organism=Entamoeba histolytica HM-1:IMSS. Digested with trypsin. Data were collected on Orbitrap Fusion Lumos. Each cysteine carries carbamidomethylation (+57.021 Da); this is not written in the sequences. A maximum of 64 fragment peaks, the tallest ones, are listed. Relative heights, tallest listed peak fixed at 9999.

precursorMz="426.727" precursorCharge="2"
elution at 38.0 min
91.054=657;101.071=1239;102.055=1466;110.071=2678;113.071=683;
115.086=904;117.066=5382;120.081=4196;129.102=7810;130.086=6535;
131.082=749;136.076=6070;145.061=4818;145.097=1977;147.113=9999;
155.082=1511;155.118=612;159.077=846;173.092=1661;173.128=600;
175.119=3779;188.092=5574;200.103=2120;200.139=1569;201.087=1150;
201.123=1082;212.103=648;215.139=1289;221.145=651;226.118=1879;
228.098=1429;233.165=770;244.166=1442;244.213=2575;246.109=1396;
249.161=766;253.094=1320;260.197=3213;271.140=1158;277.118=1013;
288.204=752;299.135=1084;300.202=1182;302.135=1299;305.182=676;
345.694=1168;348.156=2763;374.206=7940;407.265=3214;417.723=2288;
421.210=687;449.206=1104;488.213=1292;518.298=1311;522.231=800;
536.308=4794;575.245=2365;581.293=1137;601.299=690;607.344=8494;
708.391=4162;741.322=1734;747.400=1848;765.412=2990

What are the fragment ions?
147.113,y1+
260.197,y2+
407.265,y3+
536.308,y4+
607.344,y5+
708.391,y6+
765.412,y7+
145.061,b2+
246.109,b3+
129.102,y1-H2O+
130.086,y1-NH3+
518.298,y4-H2O+
345.694,y6-H2O++
747.400,y7-H2O+
374.206,y7-H2O++
228.098,b3-H2O+
299.135,b4-H2O+
575.245,b6-H2O+
117.066,a2+
417.723,precursor-H2O++
131.082,GT-CO internal
145.097,TA-CO internal
155.082,TA-H2O internal
159.077,GT internal
173.092,TA internal
201.087,AE internal
277.118,EF internal
302.135,TAE internal
348.156,AEF internal
449.206,TAEF internal
102.055,imm(E)
120.081,imm(F)

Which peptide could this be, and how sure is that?
SGTAEFIK
ID confidence: 0.99

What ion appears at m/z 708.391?
m/z 708.391 is labelled y6+, which refers to the last 6 residues (TAEFIK), charge 1+.

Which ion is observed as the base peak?
m/z 147.113 = y1+; the last residue (K), charge 1+.